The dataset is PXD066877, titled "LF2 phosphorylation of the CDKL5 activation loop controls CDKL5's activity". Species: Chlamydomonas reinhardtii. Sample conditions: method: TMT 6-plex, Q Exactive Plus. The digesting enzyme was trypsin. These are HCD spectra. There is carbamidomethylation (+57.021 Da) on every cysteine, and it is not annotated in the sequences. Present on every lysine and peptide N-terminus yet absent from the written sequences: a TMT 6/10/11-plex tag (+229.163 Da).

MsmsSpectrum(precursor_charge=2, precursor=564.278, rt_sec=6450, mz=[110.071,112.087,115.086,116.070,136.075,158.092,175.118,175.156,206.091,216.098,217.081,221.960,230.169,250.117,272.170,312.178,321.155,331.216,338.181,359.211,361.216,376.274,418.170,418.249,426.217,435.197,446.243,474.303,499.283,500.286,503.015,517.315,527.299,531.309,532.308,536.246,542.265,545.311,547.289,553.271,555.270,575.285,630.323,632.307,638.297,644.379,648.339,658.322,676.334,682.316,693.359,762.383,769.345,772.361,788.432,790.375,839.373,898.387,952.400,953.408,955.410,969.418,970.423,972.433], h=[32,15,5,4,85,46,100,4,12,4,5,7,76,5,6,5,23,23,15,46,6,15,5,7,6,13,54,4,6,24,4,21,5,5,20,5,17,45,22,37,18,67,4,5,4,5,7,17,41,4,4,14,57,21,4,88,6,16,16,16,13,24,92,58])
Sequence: ESETNYR
Chance of being right: 99%
Share of listed intensity explained: 63%; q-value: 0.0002; Protein: Intraflagellar transport protein 74 (IFT74, Q6RCE1); Protein positions: 613-619; Neutral mass: 1126.541 Da
Fragment ions: {"112.087": "R-NH3 immonium", "136.075": "Y immonium", "158.092": "y1-NH3+", "175.118": "y1+", "216.098": "internal TN", "217.081": "internal SE", "230.169": "tag ion", "321.155": "y2-NH3+", "331.216": "a1+", "338.181": "y2+", "359.211": "b1+", "418.249": "a2+", "435.197": "y3-NH3+", "446.243": "b2+", "536.246": "y4-NH3+", "547.289": "a3+", "553.271": "y4+", "555.270": "prec-H2O++", "575.285": "b3+", "648.339": "a4+", "658.322": "b4-H2O+", "676.334": "b4+", "682.316": "y5+", "762.383": "a5+", "769.345": "y6+", "772.361": "b5-H2O+", "790.375": "b5+"}